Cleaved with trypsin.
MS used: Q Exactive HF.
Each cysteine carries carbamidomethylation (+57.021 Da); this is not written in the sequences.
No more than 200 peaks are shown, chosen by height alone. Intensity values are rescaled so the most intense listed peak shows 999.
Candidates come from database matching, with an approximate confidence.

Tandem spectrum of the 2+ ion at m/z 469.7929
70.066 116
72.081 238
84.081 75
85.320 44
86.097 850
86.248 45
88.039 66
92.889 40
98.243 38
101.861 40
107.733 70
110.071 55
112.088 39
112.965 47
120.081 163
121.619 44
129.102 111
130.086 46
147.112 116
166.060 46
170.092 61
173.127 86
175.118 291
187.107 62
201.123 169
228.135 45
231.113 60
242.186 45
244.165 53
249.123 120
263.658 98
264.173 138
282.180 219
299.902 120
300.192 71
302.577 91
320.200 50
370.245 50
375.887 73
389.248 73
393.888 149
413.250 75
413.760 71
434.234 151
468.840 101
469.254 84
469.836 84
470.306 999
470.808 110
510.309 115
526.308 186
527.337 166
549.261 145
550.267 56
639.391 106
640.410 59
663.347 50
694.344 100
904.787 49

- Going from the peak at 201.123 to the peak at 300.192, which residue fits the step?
  The residue mass of valine (V) is 99.068, which matches the gap of 99.069.

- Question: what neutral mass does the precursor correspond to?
  Result 937.571 Da; calc: (m/z − 1.00728) × 2.

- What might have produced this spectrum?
  1. LSVIHTLR (0.98)

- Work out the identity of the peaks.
    175.118 y1
  389.248 y3
  526.308 y4
  263.658 y4^2
  639.391 y5
  320.200 y5^2
  413.250 y7^2
  201.123 b2
  300.192 b3
  282.180 b3-H2O
  173.127 a2
  187.107 internal-SV
  72.081 imm. V
  86.097 imm. L/I
  110.071 imm. H
  112.088 imm. R-NH3

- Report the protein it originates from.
  PCI domain-containing protein (ASPBRDRAFT_114670, A0A1L9V2S8), residues 113 to 120.